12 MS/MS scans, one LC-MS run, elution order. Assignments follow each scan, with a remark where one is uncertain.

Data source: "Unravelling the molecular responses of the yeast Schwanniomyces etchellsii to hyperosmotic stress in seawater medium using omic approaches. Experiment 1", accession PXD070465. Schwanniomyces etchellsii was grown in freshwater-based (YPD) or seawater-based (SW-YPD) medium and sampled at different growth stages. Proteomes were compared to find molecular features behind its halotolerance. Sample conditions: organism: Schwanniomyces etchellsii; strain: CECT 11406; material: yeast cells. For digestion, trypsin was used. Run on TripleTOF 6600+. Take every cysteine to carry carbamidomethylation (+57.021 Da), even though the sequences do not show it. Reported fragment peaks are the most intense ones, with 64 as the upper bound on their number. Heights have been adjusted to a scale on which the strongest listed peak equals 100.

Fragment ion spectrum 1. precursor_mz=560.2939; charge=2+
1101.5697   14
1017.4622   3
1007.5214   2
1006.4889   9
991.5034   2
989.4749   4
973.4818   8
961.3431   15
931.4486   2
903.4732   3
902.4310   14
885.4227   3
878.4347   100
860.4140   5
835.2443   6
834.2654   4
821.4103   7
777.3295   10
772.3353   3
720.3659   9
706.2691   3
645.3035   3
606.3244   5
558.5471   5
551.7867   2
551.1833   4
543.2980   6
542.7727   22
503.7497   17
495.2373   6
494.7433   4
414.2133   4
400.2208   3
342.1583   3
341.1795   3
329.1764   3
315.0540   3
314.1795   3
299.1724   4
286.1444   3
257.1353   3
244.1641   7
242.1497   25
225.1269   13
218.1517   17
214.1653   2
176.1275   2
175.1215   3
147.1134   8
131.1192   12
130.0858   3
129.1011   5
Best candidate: LQGTNMKEAK (prob. 0.99)
Peak identities: y1 (147.1134), y2 (218.1517), y5 (606.3244), y6 (720.3659), y7 (821.4103), y8 (878.4347), y9 (1006.4889), y9(2+) (503.7497), b2 (242.1497), b3 (299.1724), b4 (400.2208), b6 (645.3035), b8 (902.4310), b9 (973.4818), y1-H2O (129.1011), y1-NH3 (130.0858), y3-H2O (329.1764), y8-H2O (860.4140), y9-NH3 (989.4749), y9-H2O(2+) (494.7433), y9-NH3(2+) (495.2373), b2-NH3 (225.1269), b8-NH3 (885.4227), prec-NH3(2+) (551.7867)

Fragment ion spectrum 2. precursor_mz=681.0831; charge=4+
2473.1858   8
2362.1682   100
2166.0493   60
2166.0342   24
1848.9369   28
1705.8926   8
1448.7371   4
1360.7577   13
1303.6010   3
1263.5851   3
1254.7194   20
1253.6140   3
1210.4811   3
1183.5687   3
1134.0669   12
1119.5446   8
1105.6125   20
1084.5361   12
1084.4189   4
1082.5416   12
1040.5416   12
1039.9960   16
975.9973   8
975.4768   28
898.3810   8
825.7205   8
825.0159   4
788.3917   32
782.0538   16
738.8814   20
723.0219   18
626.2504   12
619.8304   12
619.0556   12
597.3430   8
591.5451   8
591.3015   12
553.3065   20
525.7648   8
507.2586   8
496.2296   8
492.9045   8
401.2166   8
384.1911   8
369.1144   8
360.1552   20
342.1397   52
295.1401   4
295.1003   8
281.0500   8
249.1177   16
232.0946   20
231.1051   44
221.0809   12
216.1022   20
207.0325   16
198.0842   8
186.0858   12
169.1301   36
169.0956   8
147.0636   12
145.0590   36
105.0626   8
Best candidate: SGSQPVSETGSEVHTRPETASPVPER (prob. 0.90)
Peak identities: y3 (401.2166), y5 (597.3430), y10 (1082.5416), y11(2+) (619.8304), y13(2+) (738.8814), y17 (1848.9369), y18(2+) (975.4768), y19(2+) (1039.9960), y20 (2166.0493), y22 (2362.1682), b2 (145.0590), b3 (232.0946), b4 (360.1552), y3-NH3 (384.1911), y23-NH3 (2473.1858), b4-H2O (342.1397)

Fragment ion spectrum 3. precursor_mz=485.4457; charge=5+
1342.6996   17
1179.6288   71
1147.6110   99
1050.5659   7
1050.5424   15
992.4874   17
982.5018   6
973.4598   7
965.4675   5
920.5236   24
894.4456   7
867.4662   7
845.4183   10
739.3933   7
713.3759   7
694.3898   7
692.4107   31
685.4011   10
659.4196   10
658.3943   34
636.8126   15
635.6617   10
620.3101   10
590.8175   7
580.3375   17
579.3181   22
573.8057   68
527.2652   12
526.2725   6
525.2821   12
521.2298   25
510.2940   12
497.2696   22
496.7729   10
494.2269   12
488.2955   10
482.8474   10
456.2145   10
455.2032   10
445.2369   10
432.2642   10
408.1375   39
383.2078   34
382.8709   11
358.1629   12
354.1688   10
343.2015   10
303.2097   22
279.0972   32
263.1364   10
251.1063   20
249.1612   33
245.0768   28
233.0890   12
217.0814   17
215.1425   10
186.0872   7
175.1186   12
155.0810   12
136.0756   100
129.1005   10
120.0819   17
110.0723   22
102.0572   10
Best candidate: YDEIVDKQTANPGYHLFEKR (prob. 0.99)
Peak identities: y1 (175.1186), y2 (303.2097), y3 (432.2642), y4 (579.3181), y5 (692.4107), y7(2+) (496.7729), y8(2+) (525.2821), y9(2+) (573.8057), y9(3+) (382.8709), b2 (279.0972), b3 (408.1375), b4 (521.2298), b7-H2O (845.4183), b8-H2O (973.4598), a2 (251.1063), DEI internal (358.1629), PGYH internal (455.2032), Imm-H (110.0723), Imm-F (120.0819), Imm-Y (136.0756)
Probable second peptide in the scan: LYCVYVAVGQKR [z=3] - y4 (488.2955), y6 (658.3943), y8 (920.5236), y10 (1179.6288), y11 (1342.6996)

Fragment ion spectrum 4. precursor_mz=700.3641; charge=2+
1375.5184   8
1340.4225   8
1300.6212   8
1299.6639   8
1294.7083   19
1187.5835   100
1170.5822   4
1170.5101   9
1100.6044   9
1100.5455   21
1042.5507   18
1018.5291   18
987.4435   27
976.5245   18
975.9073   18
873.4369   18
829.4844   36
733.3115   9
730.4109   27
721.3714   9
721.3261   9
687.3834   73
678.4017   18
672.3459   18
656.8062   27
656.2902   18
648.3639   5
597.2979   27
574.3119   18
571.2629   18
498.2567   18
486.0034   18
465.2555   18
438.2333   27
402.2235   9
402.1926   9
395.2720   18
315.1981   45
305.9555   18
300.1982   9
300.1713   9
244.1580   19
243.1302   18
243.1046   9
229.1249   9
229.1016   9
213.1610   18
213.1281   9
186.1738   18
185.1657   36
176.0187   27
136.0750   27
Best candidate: VISLNSNAYYQK (prob. 0.90)
Peak identities: y3 (438.2333), y5 (672.3459), y8 (987.4435), y9 (1100.5455), y10 (1187.5835), b2 (213.1610), b3 (300.1982), b4-H2O (395.2720), a2 (185.1657), Imm-Y (136.0750)

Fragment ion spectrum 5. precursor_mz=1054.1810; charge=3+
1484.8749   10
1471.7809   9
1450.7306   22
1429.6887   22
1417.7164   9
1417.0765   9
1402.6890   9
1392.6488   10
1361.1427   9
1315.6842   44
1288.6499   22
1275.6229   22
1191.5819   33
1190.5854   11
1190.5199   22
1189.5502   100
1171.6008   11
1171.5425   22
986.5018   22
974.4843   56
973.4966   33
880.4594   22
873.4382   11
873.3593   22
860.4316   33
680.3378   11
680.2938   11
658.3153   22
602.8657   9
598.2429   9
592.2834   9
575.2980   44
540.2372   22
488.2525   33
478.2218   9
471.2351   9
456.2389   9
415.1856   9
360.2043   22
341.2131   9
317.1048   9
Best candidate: ALQEGENANKFLNLDSQVSEGGGNLSQGQR (prob. 0.60)
Peak identities: y3 (360.2043), y4 (488.2525), y5 (575.2980), y10 (973.4966), y12 (1189.5502), y13 (1288.6499), b12 (1315.6842), b18(2+) (986.5018), b28(2+) (1429.6887), y4-NH3 (471.2351), y12-H2O (1171.5425), b27-NH3(2+) (1392.6488)

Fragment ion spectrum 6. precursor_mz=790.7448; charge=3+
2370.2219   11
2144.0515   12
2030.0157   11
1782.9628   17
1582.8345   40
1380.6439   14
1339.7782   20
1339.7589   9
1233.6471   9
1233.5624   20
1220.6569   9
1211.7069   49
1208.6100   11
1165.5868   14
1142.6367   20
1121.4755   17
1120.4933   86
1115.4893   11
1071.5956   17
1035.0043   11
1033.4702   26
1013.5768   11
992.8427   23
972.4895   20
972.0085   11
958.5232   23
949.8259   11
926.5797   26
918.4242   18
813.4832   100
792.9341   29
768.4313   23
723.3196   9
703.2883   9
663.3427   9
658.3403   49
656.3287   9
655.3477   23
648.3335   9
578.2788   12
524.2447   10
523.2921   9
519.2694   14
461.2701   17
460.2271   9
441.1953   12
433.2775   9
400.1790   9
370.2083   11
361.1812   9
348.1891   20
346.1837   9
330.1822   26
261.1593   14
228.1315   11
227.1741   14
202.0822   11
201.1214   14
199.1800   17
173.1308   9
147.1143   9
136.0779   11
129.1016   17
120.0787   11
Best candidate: LLNSCSIPDDIAPIKVDSSPTK (prob. 0.90)
Peak identities: y1 (147.1143), y5 (519.2694), y10 (1071.5956), y11 (1142.6367), y15 (1582.8345), y17 (1782.9628), y18(2+) (972.0085), y19 (2030.0157), y20 (2144.0515), b2 (227.1741), b10 (1115.4893), y1-H2O (129.1016), a2 (199.1800), prec (2370.2219)

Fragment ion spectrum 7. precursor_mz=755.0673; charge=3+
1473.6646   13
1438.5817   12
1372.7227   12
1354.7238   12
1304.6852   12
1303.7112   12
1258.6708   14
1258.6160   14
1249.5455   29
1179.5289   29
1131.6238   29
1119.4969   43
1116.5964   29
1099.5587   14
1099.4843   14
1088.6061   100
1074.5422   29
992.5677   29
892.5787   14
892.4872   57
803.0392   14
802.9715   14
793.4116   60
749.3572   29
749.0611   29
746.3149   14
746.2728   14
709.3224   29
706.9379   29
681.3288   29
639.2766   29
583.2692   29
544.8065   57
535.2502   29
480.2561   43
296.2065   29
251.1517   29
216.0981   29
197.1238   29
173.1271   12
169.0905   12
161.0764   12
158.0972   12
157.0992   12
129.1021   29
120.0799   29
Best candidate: KIIMCGGSLNTPVVLQNSGFK (prob. 0.90)
Peak identities: y7 (793.4116), y8 (892.4872), y10 (1088.6061), y10(2+) (544.8065), b10 (1074.5422), y1-H2O (129.1021), y5-NH3 (535.2502), prec-H2O(3+) (749.0611), Imm-F (120.0799)

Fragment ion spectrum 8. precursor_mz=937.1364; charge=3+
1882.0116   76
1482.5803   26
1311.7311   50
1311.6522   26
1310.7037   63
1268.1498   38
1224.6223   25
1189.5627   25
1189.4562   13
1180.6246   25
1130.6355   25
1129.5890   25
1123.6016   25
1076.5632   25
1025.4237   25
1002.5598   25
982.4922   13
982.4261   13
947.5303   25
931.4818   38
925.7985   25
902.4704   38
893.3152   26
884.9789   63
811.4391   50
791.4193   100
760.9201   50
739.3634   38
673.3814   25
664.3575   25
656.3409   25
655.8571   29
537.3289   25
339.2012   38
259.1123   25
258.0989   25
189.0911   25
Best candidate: TSSSSNNSYIFTPIPHEIITGSVTEK (prob. 0.90)
Peak identities: y9 (947.5303), y10 (1076.5632), y12 (1310.7037), y12(2+) (655.8571), y14(2+) (760.9201), y15(2+) (811.4391), y16(2+) (884.9789), y17 (1882.0116), y20(2+) (1123.6016), y21(2+) (1180.6246)

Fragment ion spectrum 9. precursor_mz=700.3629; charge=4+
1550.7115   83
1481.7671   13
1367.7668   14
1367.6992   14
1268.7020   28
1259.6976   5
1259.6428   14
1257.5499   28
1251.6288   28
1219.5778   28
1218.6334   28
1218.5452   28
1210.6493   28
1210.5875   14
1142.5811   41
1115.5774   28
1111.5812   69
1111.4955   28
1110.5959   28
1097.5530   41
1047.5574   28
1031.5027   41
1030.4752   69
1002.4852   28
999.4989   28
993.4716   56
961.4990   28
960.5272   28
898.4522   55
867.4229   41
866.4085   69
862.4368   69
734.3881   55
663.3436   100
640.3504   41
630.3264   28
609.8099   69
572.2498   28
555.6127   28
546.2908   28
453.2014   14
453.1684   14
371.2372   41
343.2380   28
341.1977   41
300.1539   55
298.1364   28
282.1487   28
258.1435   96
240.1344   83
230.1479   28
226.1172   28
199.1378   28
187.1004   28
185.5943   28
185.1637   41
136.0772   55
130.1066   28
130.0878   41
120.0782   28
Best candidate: GSLIITASMSGHIVNVPQMQAPYNAAK (prob. 0.90)
Peak identities: y6 (663.3436), y7 (734.3881), y8 (862.4368), y9 (993.4716), b3 (258.1435), b10 (961.4990), b15 (1481.7671), y1-NH3 (130.0878), b3-H2O (240.1344), a3 (230.1479), Imm-Y (136.0772)

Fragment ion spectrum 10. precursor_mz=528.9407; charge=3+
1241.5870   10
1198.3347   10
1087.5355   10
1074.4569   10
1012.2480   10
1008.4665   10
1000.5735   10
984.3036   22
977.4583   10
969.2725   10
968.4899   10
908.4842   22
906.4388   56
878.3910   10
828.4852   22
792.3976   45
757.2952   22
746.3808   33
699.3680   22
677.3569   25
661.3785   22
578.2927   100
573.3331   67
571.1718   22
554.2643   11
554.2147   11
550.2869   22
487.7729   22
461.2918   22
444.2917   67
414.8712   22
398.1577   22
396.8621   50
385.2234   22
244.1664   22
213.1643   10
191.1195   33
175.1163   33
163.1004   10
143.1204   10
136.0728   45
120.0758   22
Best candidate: ITFVFANDVGNYPK (prob. 0.90)
Peak identities: y2 (244.1664), y5 (578.2927), y6 (677.3569), y7 (792.3976), y8 (906.4388), y9 (977.4583), y10-NH3(2+) (554.2643), b6-H2O (661.3785), Imm-Y (136.0728)

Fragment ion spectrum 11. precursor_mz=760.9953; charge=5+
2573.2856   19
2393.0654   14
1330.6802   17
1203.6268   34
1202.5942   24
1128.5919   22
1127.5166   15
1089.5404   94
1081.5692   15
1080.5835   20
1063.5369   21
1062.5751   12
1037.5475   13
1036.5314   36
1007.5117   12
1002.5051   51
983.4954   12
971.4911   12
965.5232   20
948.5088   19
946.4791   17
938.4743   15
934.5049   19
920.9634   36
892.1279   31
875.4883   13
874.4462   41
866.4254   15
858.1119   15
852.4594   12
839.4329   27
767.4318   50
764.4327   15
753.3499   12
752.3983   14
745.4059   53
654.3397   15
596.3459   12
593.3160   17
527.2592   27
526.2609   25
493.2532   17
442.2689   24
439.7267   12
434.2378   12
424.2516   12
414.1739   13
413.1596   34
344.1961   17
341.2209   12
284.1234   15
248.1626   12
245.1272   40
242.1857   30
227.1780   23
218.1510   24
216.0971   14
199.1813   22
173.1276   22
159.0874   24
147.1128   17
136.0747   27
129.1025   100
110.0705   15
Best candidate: LKPGEELPTYTGPYIDVRDVAEAHLVAFEKEDAK (prob. 0.90)
Peak identities: y1 (147.1128), y2 (218.1510), y7 (866.4254), y9 (1036.5314), y20(3+) (752.3983), y23(3+) (858.1119), b2 (242.1857), b6 (654.3397), b7 (767.4318), b9 (965.5232), b10 (1128.5919), y1-H2O (129.1025), b9-NH3 (948.5088), PGE internal (284.1234), Imm-H (110.0705), Imm-Y (136.0747)

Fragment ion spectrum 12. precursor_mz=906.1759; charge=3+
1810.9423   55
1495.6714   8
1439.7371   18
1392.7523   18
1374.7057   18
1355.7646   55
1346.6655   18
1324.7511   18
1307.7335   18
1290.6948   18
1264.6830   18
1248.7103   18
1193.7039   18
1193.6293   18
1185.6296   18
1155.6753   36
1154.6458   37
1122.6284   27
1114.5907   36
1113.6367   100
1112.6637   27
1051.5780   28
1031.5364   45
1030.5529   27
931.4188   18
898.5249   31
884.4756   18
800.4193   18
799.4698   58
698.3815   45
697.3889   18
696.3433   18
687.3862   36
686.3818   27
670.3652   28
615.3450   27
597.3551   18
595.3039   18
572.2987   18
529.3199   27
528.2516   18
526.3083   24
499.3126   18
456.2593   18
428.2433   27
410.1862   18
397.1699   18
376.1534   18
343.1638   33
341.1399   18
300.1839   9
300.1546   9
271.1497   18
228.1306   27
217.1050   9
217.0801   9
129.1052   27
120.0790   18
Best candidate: RQQALQVNIAAAQGLQQVLASNLGPK (prob. 0.90)
Peak identities: y6 (615.3450), y7 (686.3818), y8 (799.4698), y9 (898.5249), y11 (1154.6458), y13 (1324.7511), b5 (597.3551), b9(2+) (526.3083), b10 (1122.6284), b12 (1264.6830), b13 (1392.7523), b20(2+) (1051.5780), y13-NH3 (1307.7335)